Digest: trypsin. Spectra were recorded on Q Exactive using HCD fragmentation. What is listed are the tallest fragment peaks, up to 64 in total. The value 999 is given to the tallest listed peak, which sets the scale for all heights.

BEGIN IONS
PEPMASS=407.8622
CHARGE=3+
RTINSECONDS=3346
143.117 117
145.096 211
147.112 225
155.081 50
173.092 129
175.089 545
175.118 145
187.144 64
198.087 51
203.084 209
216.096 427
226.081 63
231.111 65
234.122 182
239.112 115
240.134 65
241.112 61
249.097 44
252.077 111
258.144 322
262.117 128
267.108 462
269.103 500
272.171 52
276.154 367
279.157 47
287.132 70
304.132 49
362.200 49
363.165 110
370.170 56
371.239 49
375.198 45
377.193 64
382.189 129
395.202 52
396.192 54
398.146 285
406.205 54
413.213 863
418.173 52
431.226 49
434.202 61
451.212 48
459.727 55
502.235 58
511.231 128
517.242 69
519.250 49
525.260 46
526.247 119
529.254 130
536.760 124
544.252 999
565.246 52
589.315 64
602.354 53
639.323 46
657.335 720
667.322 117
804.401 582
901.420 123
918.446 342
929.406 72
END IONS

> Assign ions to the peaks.
145.096 int AT-CO, 147.112 y1+, 155.081 int AT-H2O, 173.092 int AT, 175.089 a2+, 198.087 int TN-H2O, 203.084 b2+, 216.096 int TN, 234.122 int NF-CO, 239.112 int HE-CO, 241.112 int MH-CO, 249.097 int HE-H2O, 258.144 y2-H2O+, 262.117 int NF, 267.108 int HE, 269.103 int MH, 276.154 y2+, 287.132 int ATN, 304.132 b3+, 363.165 int TNF, 375.198 int NFL, 382.189 int LMH, 395.202 y3-H2O+, 398.146 int MHE, 413.213 y3+, 418.173 b4+, 434.202 int ATNF, 451.212 y7-NH3++, 459.727 y7++, 511.231 int LMHE, 526.247 y4-H2O+, 529.254 int FLMH, 536.760 y9-H2O++, 544.252 y4+, 565.246 b5+, 639.323 y5-H2O+, 657.335 y5+, 804.401 y6+, 901.420 y7-NH3+, 918.446 y7+

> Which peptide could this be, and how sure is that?
#1 MATNFLMHEK	almost certain, 99%